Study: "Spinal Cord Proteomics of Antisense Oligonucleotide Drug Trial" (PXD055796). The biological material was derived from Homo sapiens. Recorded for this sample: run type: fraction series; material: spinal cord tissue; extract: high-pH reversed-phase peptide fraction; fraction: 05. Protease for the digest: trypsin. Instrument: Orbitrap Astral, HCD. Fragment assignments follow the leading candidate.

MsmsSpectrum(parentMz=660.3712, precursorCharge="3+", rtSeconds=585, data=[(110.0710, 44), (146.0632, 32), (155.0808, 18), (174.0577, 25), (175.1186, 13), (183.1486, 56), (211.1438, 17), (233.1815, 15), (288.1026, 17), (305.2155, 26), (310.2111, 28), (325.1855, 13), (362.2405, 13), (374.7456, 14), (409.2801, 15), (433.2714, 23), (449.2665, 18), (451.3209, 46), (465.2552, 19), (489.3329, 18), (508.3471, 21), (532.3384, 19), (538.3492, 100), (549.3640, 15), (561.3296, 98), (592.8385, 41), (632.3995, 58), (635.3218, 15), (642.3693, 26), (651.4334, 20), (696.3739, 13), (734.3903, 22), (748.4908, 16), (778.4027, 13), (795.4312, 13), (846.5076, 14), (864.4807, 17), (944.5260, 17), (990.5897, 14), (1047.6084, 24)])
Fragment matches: immonium H (110.0710) | a1 (146.0632) | internal-GP (155.0808) | b1 (174.0577) | internal-PI-CO (183.1486) | internal-PI (211.1438) | b2 (288.1026) | tag ion (305.2155) | internal-PIV (310.2111) | internal-NPI (325.1855) | y4 2+ (374.7456) | internal-PIVV (409.2801) | y1 (451.3209) | internal-PIVVV (508.3471) | y2 (538.3492) | y10 2+ (592.8385) | y11 2+ (642.3693) | y3 (651.4334) | b6 (696.3739) | y4 (748.4908) | b7-NH3 (778.4027) | b7 (795.4312) | y15 2+ (846.5076) | y8 (990.5897) | y9 (1047.6084)
Plausible peptides:
- [Acetyl]-MNPIVVVHGGGAGPISK[TMTpro] (confidence 0.99)
Mods: acetylation on the N-terminus and a TMTpro tag on K17 | Formula: C82[13C]7H148N22[15N]2O24S | Monoisotopic mass: 1978.0995 Da | Mass error: -3.9 ppm | Intensity explained: 63% | Bonds covered: 10 of 16 | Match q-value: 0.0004 | Precursor neutral mass: 1978.092 Da | Stretches of unproven order: P3-V6, G10-G13